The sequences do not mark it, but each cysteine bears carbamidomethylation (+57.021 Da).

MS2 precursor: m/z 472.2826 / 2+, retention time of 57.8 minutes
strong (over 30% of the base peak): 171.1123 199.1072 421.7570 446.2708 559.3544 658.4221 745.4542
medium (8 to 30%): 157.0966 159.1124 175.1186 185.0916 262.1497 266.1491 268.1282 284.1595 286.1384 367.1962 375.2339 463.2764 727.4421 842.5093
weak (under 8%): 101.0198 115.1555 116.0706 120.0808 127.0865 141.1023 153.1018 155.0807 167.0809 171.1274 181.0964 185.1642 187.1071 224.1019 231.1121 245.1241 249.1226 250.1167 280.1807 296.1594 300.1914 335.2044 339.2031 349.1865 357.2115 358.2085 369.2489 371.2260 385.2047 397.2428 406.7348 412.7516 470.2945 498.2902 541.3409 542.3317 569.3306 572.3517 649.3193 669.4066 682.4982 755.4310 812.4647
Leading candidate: TPSVLALSR
Match confidence: 0.99
Formula: C41H74N12O13
Precursor error: +0.9 ppm
Backbone bonds with an ion: 8 of 8
Protein match: transketolase (AXG93_3340s1130, A0A176VV86)
Protein positions: 726-734
Stretches of unproven order: none
Annotation: {"int. PS-CO": 157.0966, "int. SV-CO": 159.1124, "int. PS-H2O": 167.0809, "a2": 171.1123, "y1": 175.1186, "b2-H2O": 181.0964, "int. PS": 185.0916, "int. SV": 187.1071, "b2": 199.1072, "y2-NH3": 245.1241, "y2": 262.1497, "int. PSV-H2O": 266.1491, "b3-H2O": 268.1282, "y5++": 280.1807, "int. PSV": 284.1595, "b3": 286.1384, "int. SVL": 300.1914, "a4": 357.2115, "y3-NH3": 358.2085, "b4-H2O": 367.1962, "int. SVLA": 371.2260, "y3": 375.2339, "b4": 385.2047, "int. PSVL": 397.2428, "y8-H2O++": 412.7516, "y8++": 421.7570, "y4": 446.2708, "precursor-H2O++": 463.2764, "a5": 470.2945, "b5": 498.2902, "y5-H2O": 541.3409, "y5-NH3": 542.3317, "y5": 559.3544, "b6": 569.3306, "y6": 658.4221, "y7-H2O": 727.4421, "y7": 745.4542, "y8": 842.5093}

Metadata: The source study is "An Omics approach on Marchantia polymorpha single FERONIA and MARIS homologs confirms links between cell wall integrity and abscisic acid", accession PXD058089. The analysed material came from Marchantia polymorpha. Sample details: run type: fraction series; material: thallus with rhizoids; pooled conditions: Tak-1, Tak-2, Mpfer-1, Mpmri-1; extract: strong cation exchange fractionation; fraction: SCX fraction 8. Peptides were produced with trypsin as the protease. The fragmentation method was HCD, and the measurements were made on Q Exactive Plus.